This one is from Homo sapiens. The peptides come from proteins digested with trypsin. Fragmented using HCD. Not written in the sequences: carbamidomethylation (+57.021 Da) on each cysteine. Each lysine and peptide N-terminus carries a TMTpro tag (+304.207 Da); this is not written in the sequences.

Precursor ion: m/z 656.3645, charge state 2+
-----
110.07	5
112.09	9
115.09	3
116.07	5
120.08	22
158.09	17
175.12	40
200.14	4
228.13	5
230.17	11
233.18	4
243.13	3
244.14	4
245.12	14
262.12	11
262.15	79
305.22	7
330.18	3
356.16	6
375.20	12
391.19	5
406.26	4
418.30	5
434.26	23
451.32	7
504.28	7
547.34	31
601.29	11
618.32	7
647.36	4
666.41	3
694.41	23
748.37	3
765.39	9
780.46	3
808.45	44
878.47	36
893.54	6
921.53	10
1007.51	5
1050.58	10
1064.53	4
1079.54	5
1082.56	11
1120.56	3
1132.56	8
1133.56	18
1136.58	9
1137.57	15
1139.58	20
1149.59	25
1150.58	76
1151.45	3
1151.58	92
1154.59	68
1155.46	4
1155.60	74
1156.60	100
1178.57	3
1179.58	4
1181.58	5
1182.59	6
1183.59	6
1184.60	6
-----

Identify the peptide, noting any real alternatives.
ELFNLESR - 0.99

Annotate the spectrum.
y2 at 262.15, b4 at 808.45, y1 at 175.12, y7 at 878.47, b2 at 547.34, b3 at 694.41, b1 at 434.26, imm(F) at 120.08, y1-NH3 at 158.09, y2-NH3 at 245.12, LFN internal at 375.20, y5-NH3 at 601.29, b5 at 921.53, b6 at 1050.58, imm(R-NH3) at 112.09, y6 at 765.39, intact tag at 305.22, y5 at 618.32, y4 at 504.28, a5 at 893.54, y3 at 391.19, a1 at 406.26, y2-H2O at 244.14, parent-H2O++ at 647.36, a3 at 666.41, a4 at 780.46

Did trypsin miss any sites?
No missed sites.

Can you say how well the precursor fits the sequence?
The error is -0.8 ppm relative to the theoretical m/z of 656.3650.

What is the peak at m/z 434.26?
The signal at m/z 434.26 corresponds to b1, namely the first residue (E), charge 1+.

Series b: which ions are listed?
b1, b2, b3, b4, b5 and b6.